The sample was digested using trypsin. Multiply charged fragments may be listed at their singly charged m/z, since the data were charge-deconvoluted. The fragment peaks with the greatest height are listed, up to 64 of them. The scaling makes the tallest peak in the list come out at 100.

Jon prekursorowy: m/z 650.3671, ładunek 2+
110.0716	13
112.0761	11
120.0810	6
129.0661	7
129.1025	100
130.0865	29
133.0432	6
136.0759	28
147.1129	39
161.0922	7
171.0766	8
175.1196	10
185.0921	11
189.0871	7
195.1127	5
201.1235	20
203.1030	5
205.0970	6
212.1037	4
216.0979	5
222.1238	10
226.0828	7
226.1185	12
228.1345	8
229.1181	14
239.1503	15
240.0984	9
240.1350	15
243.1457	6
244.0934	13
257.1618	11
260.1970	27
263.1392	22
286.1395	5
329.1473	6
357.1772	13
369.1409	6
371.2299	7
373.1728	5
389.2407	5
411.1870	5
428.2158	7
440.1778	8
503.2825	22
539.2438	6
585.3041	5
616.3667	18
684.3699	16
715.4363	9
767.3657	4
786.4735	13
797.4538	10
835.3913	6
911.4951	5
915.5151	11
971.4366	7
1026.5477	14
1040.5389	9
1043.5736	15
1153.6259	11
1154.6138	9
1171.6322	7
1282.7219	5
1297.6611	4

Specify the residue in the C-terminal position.
K, lysine.

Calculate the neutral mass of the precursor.
Mass (neutral) 1298.720 Da, computed as (m/z − 1.00728) × 2.

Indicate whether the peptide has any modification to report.
Modifications to report: none.

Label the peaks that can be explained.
[(147.11, "y1"), (260.20, "y2"), (389.24, "y3"), (503.28, "y4"), (616.37, "y5"), (715.44, "y6"), (786.47, "y7"), (915.52, "y8"), (1043.57, "y9"), (1171.63, "y10"), (257.16, "b2"), (585.30, "b5"), (684.37, "b6"), (797.45, "b7"), (911.50, "b8"), (1040.54, "b9"), (1153.63, "b10"), (129.10, "y1-18"), (130.09, "y1-17"), (371.23, "y3-18"), (1026.55, "y9-17"), (1154.61, "y10-17"), (239.15, "b2-18"), (240.14, "b2-17"), (216.10, "int(NE-28)"), (226.08, "int(NE-18)"), (228.13, "int(IN)"), (244.09, "int(NE)"), (329.15, "int(QEA)"), (357.18, "int(INE)"), (428.22, "int(QEAV)")]

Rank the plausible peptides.
KQQEAVINELK
Estimated probability: 99%
Close rivals: none close

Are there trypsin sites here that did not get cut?
It contains 1, located after K1.

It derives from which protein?
Formin-like protein isoform X1 (LOC118268827, A0A9R0EJM8, Spodoptera frugiperda), residues 1007 to 1017 (other genes whose proteins hold it: 2).